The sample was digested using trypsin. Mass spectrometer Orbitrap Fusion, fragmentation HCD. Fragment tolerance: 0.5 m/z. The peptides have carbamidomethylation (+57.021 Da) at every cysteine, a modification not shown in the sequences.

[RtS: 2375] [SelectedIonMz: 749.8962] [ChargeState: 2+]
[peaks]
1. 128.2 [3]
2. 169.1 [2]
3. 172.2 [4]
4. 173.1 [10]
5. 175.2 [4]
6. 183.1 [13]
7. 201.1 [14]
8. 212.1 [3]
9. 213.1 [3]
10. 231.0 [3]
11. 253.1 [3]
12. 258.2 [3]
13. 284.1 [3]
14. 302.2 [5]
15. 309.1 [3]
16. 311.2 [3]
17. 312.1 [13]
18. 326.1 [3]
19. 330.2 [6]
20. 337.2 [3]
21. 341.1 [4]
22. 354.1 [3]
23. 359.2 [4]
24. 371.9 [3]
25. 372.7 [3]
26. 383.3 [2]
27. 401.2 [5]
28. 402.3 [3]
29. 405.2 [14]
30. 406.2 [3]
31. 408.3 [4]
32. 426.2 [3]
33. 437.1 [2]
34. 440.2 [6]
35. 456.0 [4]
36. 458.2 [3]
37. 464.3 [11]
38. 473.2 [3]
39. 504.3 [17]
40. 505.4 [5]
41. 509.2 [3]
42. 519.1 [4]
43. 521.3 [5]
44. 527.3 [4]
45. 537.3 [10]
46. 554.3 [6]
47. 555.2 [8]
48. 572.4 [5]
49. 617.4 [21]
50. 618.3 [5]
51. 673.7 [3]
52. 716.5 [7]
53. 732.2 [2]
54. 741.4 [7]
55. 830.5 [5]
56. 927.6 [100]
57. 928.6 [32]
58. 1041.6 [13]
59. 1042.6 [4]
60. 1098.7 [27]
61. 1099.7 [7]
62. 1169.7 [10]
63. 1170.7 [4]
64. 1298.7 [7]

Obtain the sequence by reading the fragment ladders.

Precursor record: m/z 749.8962 | charge 2+ | neutral mass 1497.778 Da.

y series, C-terminal residue first, counted from water plus a proton (19.018):
y1 175.2: +156.2 = R
y3 405.2: +230.0 = possibly D + D, or E + T, or M + V
y4 504.3: +99.1 = V
y5 617.4: +113.1 = L/I
y6 716.5: +99.1 = V
y7 830.5: +114.0 = N
y8 927.6: +97.1 = P
y9 1041.6: +114.0 = N
y10 1098.7: +57.1 = G
y11 1169.7: +71.0 = A
y12 1298.7: +129.0 = E
MH+ minus the last y ion: 200.1 = possibly A + E, or L/I + S, or T + V

Starting from a proton (1.007), the b series reads from the N-terminus:
b2 201.1: +200.1 = possibly A + E, or L/I + S, or T + V
b3 330.2: +129.1 = E
b4 401.2: +71.0 = A
b5 458.2: +57.0 = G
b6 572.4: +114.2 = N

That gives [200.1 Da]EAGNPNVLV[230.0 Da]R; these steps do not settle the rest. Each L may be isoleucine.

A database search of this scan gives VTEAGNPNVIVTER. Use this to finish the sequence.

Gap 200.1 -> VT (200.116)
Gap 230.0 -> TE (230.090)
Its calculated mass is 1497.779 Da, and the precursor gives 1497.778.

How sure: 99%
Assignments: 173.1 [a2], 175.2 [y1], 183.1 [b2-H2O], 201.1 [b2], 302.2 [a3], 312.1 [b3-H2O], 330.2 [b3], 383.3 [b4-H2O], 401.2 [b4], 405.2 [y3], 406.2 [y3 isotope], 440.2 [b5-H2O], 458.2 [b5], 464.3 [y8++], 504.3 [y4], 505.4 [y4 isotope], 521.3 [y9++], 554.3 [b6-H2O], 555.2 [b6-NH3], 572.4 [b6], 617.4 [y5], 618.3 [y5 isotope], 716.5 [y6], 830.5 [y7], 927.6 [y8], 928.6 [y8 isotope], 1041.6 [y9], 1042.6 [y9 isotope], 1098.7 [y10], 1099.7 [y10 isotope], 1169.7 [y11], 1170.7 [y11 isotope], 1298.7 [y12]